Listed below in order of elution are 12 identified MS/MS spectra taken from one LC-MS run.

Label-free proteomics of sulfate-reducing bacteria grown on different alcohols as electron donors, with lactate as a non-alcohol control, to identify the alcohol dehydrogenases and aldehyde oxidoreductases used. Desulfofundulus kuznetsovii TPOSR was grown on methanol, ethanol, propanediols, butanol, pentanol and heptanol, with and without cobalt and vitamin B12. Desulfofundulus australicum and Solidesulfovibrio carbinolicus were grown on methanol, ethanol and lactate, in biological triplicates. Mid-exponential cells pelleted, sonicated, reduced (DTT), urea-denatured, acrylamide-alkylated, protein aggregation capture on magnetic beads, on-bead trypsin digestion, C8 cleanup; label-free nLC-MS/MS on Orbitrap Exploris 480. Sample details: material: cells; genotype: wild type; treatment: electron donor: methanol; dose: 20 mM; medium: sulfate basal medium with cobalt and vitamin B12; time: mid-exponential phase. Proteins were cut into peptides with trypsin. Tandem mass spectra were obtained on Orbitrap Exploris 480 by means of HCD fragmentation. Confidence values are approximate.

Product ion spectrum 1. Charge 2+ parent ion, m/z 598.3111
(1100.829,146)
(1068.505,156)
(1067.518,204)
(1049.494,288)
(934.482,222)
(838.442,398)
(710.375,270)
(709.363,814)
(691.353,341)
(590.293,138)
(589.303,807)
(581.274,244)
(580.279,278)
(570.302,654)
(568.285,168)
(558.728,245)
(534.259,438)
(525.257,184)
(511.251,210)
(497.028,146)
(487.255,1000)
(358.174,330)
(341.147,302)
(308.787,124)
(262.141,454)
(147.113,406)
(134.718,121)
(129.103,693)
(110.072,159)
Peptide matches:
1. KGGDHTLPQDK [99%]
Bonds covered: 5 of 10
Source protein: uroporphyrinogen-III C-methyltransferase (cobA, A0A4P6HFI2)
Location: 57-67
Ions assigned: 487.26 y4, 709.36 b7, 589.30 parent-18^2, 129.10 y1-18, 262.14 y2, 534.26 y10^2, 147.11 y1, 838.44 y7, 691.35 b7-18, 358.17 b4, 341.15 b4-17, 1049.49 b10, 934.48 b9, 1067.52 y10, 525.26 b10^2, 110.07 immonium H

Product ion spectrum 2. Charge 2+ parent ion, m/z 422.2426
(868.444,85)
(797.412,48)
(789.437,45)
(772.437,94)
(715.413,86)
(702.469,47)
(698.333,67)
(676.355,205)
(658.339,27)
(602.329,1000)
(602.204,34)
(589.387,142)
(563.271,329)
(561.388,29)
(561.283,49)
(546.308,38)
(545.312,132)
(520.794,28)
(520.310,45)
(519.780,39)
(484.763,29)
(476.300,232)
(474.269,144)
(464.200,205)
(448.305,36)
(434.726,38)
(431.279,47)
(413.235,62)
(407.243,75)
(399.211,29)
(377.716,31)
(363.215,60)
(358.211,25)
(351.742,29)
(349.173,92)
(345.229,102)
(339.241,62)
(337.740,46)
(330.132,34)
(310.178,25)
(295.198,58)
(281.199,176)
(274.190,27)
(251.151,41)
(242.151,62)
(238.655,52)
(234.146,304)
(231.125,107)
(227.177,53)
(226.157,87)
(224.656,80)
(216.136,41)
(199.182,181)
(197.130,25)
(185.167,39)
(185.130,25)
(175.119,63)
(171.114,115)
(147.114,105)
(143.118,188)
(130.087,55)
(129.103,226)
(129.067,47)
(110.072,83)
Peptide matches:
1. AGLGAEAVR [99%]
Bonds covered: 8 of 8
Source protein: Methyl-accepting chemotaxis protein (C3Y92_00820, A0A4P6HLA5)
Location: 384-392
Ions assigned: 602.33 y6, 474.27 y4, 545.31 y5, 345.23 y3, 772.44 y8, 715.41 y7, 175.12 y1, 413.24 parent-18^2, 242.15 b3, 129.07 b2, 377.72 y8-18^2, 274.19 y2, 358.21 y7^2
Probably co-isolated: PKHILIVDDSK (3+, m/z 422.25): 147.11 y1, 226.16 b2, 234.15 y2, 349.17 y3, 363.22 b3, 464.20 y4, 476.30 b4, 563.27 y5, 589.39 b5, 676.36 y6, 702.47 b6, 789.44 y7

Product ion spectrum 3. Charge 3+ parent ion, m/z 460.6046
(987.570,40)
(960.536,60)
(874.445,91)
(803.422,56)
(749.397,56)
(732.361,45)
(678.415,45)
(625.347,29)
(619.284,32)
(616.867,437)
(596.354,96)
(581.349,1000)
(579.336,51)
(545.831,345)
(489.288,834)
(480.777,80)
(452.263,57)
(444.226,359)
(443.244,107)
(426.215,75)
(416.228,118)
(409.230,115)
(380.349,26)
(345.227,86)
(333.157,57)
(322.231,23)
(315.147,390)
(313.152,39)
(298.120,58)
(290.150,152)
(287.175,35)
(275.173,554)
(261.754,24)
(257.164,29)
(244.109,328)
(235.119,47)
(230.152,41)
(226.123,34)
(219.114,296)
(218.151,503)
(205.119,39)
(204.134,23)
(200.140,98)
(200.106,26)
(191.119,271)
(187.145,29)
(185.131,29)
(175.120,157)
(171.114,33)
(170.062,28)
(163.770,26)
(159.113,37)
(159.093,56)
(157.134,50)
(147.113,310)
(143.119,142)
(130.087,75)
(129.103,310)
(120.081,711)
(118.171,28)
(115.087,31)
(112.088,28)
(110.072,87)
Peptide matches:
1. FAALGPARPQPVR [99%]
Bonds covered: 6 of 12
Source protein: histidine kinase (C3Y92_11470, A0A4P6HLE4)
Location: 206-218
Ions assigned: 581.35 y11^2, 489.29 y9^2, 120.08 immonium F, 616.87 y12^2, 545.83 y10^2, 219.11 b2, 191.12 a2, 175.12 y1, 290.15 b3, 143.12 int(LG-28), 596.35 y5, 480.78 y9-17^2, 960.54 y9-17, 452.26 y8-17^2, 157.13 int(AL-28), 171.11 int(LG), 257.16 y2-17, 185.13 int(AL), 112.09 immonium R-17

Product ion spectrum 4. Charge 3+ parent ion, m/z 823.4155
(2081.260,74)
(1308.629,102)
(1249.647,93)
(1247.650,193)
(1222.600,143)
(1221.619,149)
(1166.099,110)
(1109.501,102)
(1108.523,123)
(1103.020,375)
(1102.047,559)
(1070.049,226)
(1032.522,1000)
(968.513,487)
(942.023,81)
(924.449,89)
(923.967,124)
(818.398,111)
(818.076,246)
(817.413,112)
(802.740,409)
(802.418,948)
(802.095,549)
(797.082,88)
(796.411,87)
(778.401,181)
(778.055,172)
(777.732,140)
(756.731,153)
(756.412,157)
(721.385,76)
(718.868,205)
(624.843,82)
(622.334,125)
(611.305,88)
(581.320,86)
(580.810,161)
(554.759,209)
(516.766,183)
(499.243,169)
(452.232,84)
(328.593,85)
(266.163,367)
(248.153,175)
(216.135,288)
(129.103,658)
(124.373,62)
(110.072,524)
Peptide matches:
1. HKGEAVGADDQISKPDVSQLAM[Oxidation]R [90%]
Bonds covered: 10 of 22
Source protein: Chemotaxis protein CheV (C3Y92_12325, A0A4P6HLS9)
Location: 292-314
Ions assigned: 1032.52 y9, 802.42 y14^2, 1102.05 y21^2, 110.07 immonium H, 266.16 b2, 216.14 int(SK), 1070.05 y21-64^2, 554.76 b11^2, 718.87 b14^2, 1247.65 y11, 516.77 y9^2, 248.15 b2-18, 580.81 y10^2, 777.73 y22^3, 622.33 b6, 923.97 y17^2, 1108.52 b11, 817.41 parent-18^3, 1166.10 y22^2, 1308.63 b13, 611.31 b12^2, 452.23 b4, 721.39 y6

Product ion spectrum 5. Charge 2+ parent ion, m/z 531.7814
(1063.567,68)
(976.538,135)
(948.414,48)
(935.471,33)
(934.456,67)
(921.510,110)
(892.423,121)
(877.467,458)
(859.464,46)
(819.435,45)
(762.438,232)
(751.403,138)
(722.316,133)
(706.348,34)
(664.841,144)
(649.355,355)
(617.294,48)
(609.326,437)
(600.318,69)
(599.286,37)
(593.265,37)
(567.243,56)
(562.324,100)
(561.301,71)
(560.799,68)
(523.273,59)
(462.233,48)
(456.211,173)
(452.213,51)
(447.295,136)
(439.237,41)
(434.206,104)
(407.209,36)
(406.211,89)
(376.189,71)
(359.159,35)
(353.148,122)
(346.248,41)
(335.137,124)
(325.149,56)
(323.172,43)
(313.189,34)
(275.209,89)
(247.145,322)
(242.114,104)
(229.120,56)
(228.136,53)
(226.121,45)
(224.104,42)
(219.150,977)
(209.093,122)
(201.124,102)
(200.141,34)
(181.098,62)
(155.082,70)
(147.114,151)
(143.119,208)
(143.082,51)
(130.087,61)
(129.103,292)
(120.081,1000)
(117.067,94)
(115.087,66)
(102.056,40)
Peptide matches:
1. KDILADMEK [90%]
Bonds covered: 5 of 8
Source protein: Uncharacterized protein (C3Y92_14035, A0A4P6HM76)
Location: 94-102
Ions assigned: 129.10 y1-18, 147.11 y1, 934.46 y8, 130.09 y1-17, 523.27 parent-17^2, 226.12 b2-18, 819.44 y7, 102.06 immonium E, 593.27 y5, 706.35 y6
Probably co-isolated: FVEPGSVDLSDTAKK (3+, m/z 531.61): 247.15 b2, 275.21 y2, 346.25 y3, 376.19 b3, 447.30 y4, 562.32 y5, 617.29 b6, 649.36 y6, 762.44 y7, 877.47 y8, 976.54 y9, 1063.57 y10

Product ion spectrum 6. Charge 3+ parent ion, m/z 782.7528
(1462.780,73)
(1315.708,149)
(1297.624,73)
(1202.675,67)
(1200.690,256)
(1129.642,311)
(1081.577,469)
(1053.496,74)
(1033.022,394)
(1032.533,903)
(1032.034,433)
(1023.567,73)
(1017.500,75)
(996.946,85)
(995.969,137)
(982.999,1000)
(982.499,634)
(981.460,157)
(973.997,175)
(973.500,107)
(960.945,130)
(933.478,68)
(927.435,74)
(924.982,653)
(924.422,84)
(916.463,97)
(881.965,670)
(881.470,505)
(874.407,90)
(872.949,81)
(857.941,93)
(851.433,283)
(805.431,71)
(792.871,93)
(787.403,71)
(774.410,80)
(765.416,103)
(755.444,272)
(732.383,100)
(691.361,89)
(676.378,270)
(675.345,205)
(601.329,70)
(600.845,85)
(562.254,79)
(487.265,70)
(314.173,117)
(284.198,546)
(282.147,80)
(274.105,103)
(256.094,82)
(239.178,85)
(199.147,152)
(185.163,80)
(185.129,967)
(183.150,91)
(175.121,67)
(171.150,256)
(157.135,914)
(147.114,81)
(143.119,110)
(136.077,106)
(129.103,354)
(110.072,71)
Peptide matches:
1. AIVVDSPTTFDAPVKEPERFK [99%]
Bonds covered: 12 of 20
Source protein: Aldehyde:ferredoxin oxidoreductase (SAMN02745219_01163, A0A1M6EA57)
Location: 201-221
Ions assigned: 983.00 y17^2 isotope, 185.13 b2, 157.14 a2, 1032.53 y18^2 isotope, 881.97 y15^2 isotope, 924.98 y16^2, 982.50 y17^2, 284.20 b3, 881.47 y15^2, 1081.58 y19^2, 1032.03 y18^2, 129.10 y1-18, 1129.64 y9, 676.38 y5, 1200.69 y10, 171.15 int(VV-28), 974.00 y17-18^2 isotope, 199.15 int(VV), 1315.71 y11, 314.17 int(VVD), 973.50 y17-18^2, 765.42 b8-18, 916.46 y16-17^2, 600.85 y10^2, 872.95 y15-17^2, 147.11 y1, 562.25 int(PTTFD), 1462.78 y12, 805.43 y6

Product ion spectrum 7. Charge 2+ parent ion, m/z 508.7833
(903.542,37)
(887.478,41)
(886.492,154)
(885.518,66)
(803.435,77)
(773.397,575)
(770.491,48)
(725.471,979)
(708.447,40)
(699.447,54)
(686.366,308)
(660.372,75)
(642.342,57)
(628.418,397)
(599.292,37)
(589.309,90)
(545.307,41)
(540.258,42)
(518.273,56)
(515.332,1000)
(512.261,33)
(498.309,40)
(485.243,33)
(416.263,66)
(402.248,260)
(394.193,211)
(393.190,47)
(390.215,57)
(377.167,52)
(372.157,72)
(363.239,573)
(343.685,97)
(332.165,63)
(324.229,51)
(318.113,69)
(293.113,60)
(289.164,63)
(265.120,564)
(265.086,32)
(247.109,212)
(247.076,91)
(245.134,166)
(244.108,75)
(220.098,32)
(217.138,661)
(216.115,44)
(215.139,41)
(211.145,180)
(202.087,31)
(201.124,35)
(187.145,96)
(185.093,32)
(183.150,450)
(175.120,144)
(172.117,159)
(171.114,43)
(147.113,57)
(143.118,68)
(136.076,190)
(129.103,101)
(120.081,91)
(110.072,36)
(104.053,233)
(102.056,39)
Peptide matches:
1. MDAALVAGLR [99%]
Bonds covered: 7 of 9
Source protein: Probable D-serine dehydratase (dsdA, A0A4V0YQQ7)
Location: 1-10
Ions assigned: 515.33 y5, 628.42 y6, 104.05 immonium M, 175.12 y1, 247.08 b2, 318.11 b3, 416.26 y4, 885.52 y9, 699.45 y7, 770.49 y8, 498.31 y5-17

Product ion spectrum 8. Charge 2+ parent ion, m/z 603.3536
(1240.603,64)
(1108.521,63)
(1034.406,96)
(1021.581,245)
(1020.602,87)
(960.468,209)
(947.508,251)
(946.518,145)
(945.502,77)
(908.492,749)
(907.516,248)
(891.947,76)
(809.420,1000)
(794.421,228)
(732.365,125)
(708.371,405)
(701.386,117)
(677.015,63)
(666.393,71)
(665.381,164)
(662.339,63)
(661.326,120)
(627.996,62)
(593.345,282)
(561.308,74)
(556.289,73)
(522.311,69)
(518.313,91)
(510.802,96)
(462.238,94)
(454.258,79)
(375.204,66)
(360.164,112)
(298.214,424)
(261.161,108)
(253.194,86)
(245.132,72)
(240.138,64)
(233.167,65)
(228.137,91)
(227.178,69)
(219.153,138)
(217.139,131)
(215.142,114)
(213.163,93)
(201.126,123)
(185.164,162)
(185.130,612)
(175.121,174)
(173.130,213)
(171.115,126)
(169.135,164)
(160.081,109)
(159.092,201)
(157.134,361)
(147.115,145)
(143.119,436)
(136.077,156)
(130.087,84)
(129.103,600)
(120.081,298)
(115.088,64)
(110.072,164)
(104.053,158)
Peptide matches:
1. ALIVTDAYLAR [99%]
Bonds covered: 7 of 10
Source protein: Alcohol dehydrogenase (SAMN02745218_01084, A0A1M4XG87)
Location: 38-48
Ions assigned: 809.42 y7, 908.49 y8, 185.13 b2, 298.21 b3, 708.37 y6, 157.13 a2, 593.35 y5, 1021.58 y9, 175.12 y1, 136.08 immonium Y, 666.39 b7-18, 522.31 y4

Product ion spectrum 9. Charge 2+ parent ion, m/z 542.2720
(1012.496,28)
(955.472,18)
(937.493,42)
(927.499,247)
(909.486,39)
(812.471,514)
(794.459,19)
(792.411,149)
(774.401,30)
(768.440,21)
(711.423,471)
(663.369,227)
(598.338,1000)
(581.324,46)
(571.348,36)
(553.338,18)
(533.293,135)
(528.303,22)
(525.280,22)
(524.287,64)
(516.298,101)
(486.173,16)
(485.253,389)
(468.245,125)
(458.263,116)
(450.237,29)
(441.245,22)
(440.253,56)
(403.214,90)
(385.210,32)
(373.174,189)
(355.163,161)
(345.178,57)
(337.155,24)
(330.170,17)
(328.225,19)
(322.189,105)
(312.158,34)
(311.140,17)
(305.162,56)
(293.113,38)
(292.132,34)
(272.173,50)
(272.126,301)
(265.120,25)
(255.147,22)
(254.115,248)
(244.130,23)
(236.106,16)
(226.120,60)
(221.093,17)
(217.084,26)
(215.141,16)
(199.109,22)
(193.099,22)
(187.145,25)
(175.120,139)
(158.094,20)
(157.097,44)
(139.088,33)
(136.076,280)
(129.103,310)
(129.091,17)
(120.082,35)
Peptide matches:
1. AGYEFIMPR [99%]
Bonds covered: 8 of 8
Source protein: Aminotransferase (C3Y92_04630, A0A4P6HJ19)
Location: 321-329
Ions assigned: 136.08 immonium Y, 663.37 y5, 792.41 y6, 175.12 y1, 516.30 y4, 403.21 y3, 272.17 y2, 120.08 immonium F, 292.13 b3, 774.40 y6-18, 1012.50 y8, 255.15 y2-17, 158.09 y1-17, 955.47 y7

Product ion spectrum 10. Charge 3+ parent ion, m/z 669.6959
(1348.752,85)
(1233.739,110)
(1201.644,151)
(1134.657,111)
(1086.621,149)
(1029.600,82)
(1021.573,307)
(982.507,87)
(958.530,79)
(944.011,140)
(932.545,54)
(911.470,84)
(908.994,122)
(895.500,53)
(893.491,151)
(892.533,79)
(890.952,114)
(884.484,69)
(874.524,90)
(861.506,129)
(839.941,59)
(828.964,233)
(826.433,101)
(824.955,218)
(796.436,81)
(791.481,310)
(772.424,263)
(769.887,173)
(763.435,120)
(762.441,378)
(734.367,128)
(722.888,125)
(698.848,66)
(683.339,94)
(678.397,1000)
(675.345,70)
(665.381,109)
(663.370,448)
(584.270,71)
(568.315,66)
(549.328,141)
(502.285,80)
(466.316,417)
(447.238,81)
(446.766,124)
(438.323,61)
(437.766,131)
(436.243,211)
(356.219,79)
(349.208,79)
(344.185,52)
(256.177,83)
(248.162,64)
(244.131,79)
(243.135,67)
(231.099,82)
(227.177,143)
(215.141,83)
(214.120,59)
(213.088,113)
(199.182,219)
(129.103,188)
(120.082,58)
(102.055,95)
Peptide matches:
1. LLELAADEGIAHVLDGTNR [90%]
Bonds covered: 9 of 18
Source protein: ATP-dependent sacrificial sulfur transferase LarE (larE, A0A4V0YQQ0)
Location: 119-137
Ions assigned: 199.18 a2, 769.89 y15^2, 227.18 b2, 734.37 y14^2, 890.95 y17^2, 826.43 y16^2, 102.06 immonium E, 982.51 y9, 911.47 y8, 447.24 y4, 356.22 b3, 675.35 y6, 698.85 y13^2

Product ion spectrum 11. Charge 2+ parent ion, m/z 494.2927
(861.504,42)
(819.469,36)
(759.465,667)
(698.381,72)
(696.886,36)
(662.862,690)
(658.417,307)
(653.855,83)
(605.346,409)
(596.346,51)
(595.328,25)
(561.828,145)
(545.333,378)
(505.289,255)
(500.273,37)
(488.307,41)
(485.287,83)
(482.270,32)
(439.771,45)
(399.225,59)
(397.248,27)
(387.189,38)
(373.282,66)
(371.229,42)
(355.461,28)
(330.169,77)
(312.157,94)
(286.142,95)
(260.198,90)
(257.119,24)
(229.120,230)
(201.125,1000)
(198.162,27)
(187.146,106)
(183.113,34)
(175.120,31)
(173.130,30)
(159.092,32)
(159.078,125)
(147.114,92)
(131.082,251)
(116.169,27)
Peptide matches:
1. DLTLGDLLK [99%]
Bonds covered: 7 of 8
Source protein: AMP-binding protein (C3Y92_09035, A0A4P6HJQ8)
Location: 9-17
Ions assigned: 201.13 a2, 759.47 y7, 545.33 y5, 658.42 y6, 229.12 b2, 286.14 int(LGD), 312.16 b3-18, 147.11 y1, 260.20 y2, 485.29 parent-18^2, 330.17 b3, 373.28 y3, 399.23 int(LGDL), 371.23 y7-18^2, 488.31 y4, 387.19 int(TLGD), 500.27 b5

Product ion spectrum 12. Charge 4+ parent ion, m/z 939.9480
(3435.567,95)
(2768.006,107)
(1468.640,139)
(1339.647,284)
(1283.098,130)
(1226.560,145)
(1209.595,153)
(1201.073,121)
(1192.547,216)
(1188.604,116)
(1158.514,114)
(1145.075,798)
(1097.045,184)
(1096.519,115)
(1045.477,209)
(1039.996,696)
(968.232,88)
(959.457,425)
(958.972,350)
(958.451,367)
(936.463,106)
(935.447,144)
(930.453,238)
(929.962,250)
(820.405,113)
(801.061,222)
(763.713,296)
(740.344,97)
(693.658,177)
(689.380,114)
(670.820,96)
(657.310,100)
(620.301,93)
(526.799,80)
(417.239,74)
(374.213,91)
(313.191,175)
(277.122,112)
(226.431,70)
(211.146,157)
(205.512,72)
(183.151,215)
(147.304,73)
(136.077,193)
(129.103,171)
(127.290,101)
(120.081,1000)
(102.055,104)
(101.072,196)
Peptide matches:
1. LAQAGGPYGDDFFEPIYGPDGHILYQDMTHLYR [90%]
Bonds covered: 14 of 32
Source protein: Biopolymer transporter Tol (C3Y92_03850, A0A4P6HH35)
Location: 134-166
Ions assigned: 120.08 immonium F, 1145.08 y19^2, 1040.00 y17^2, 958.45 y16^2, 763.71 y19^3, 1339.65 y10, 929.96 y15^2, 1192.55 b12, 183.15 int(PI-28), 1045.48 b11, 101.07 immonium Q, 136.08 immonium Y, 693.66 y17^3, 313.19 b3, 211.15 int(PI), 1209.60 y20^2, 1226.56 y9, 935.45 y7, 1468.64 b14, 1283.10 y21^2, 1201.07 y20-17^2, 1096.52 y18^2, 689.38 y5, 820.41 y6, 277.12 int(FE), 102.06 immonium E, 620.30 y15^3